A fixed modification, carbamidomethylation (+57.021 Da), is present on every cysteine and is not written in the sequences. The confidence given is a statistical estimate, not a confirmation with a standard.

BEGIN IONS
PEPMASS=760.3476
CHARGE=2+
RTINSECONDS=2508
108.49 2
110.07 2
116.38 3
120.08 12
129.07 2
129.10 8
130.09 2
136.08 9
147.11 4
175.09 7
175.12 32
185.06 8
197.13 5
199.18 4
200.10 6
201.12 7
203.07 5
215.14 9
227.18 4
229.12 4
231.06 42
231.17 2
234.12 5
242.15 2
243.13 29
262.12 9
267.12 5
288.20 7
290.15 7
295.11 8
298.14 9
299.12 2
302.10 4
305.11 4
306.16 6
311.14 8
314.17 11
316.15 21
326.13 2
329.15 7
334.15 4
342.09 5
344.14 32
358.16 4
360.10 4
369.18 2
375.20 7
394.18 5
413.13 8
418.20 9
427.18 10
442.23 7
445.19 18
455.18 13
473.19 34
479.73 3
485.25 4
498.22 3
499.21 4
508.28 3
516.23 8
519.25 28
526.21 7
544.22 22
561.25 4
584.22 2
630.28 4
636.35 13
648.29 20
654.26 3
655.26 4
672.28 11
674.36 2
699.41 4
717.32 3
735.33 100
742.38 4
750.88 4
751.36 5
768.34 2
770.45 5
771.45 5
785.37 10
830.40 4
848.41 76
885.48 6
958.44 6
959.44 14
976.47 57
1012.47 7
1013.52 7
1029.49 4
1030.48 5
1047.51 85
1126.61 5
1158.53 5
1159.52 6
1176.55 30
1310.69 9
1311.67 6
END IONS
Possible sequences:
1) N[Deamidated]DLEAQLSETQDR (0.99)
Molecular formula: C60H98N18O28
Bonds covered: 11 of 12
Protein: Myosin heavy chain, muscle (PSYICH_LOCUS1747, A0A9P0CBR1)
Observed mass: 1518.681 Da
Fragment assignments: y1 = 175.12 | internal AQ = 200.10 | internal LS = 201.12 | a2 = 203.07 | internal LE-28 = 215.14 | internal DL = 229.12 | b2 = 231.06 | internal QL = 242.15 | internal LE = 243.13 | y2 = 290.15 | internal EAQ-18 = 311.14 | internal LEA = 314.17 | a3 = 316.15 | b3-18 = 326.13 | internal EAQ = 329.15 | b3 = 344.14 | internal DLE = 358.16 | y3 = 418.20 | internal LEAQ = 442.23 | a4 = 445.19 | b4-18 = 455.18 | b4 = 473.19 | y8-18(2+) = 479.73 | a5 = 516.23 | y4 = 519.25 | b5-18 = 526.21 | b5 = 544.22 | y5-18 = 630.28 | y5 = 648.29 | b6 = 672.28 | y6-18 = 717.32 | y6 = 735.33 | b7-17 = 768.34 | b7 = 785.37 | y7-18 = 830.40 | y7 = 848.41 | y8-17 = 959.44 | y8 = 976.47 | y9-18 = 1029.49 | y9-17 = 1030.48 | y9 = 1047.51 | y10-18 = 1158.53 | y10-17 = 1159.52 | y10 = 1176.55

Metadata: The sample was sourced from Psylliodes chrysocephalus. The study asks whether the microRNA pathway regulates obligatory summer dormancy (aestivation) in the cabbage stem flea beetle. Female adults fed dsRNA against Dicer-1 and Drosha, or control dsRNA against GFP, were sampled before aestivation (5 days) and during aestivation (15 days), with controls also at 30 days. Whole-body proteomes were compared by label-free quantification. Experimental condition: material: whole body, adult females (pool of 4). Proteins were cut into peptides with trypsin. Fragmentation: HCD; instrument: Q Exactive.